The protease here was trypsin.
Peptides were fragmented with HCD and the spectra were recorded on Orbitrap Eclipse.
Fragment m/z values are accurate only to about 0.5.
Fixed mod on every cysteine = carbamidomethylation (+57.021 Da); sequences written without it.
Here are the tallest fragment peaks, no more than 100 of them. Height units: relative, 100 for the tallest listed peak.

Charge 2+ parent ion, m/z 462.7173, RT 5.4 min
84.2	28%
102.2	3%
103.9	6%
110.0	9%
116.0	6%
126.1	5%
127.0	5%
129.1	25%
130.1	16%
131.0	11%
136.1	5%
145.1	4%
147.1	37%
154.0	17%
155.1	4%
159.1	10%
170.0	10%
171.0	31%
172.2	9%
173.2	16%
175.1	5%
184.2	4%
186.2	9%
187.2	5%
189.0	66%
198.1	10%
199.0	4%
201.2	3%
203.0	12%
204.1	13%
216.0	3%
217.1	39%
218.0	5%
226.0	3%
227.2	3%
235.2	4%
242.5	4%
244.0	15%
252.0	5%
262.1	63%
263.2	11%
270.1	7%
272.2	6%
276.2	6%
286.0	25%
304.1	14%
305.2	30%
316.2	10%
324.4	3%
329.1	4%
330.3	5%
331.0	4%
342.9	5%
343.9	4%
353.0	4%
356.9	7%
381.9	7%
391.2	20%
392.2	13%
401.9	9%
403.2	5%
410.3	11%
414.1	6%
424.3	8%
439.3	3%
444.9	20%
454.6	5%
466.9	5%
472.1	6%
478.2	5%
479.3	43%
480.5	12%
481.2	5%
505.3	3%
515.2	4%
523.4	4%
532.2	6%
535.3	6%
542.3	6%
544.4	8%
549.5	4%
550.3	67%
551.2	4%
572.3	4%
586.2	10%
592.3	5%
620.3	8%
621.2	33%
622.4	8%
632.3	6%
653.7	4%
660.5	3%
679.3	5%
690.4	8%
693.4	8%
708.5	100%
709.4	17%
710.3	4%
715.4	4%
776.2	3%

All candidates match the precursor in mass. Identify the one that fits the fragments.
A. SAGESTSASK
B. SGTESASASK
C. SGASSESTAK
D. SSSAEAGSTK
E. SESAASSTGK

The answer is E. Matches (b and y ions) = 7 for A, 8 for B, 8 for C, 5 for D and 11 for E.

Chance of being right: 0.99
Fragment annotation:
129.1 y1-H2O
147.1 y1
186.2 y2-H2O
189.0 a2
204.1 y2
217.1 b2
286.0 b3-H2O
304.1 b3
305.2 y3
392.2 y4
479.3 y5
515.2 b6-H2O
550.3 y6
551.2 y6 M+1
620.3 b7
621.2 y7
690.4 y8-H2O
708.5 y8
709.4 y8 M+1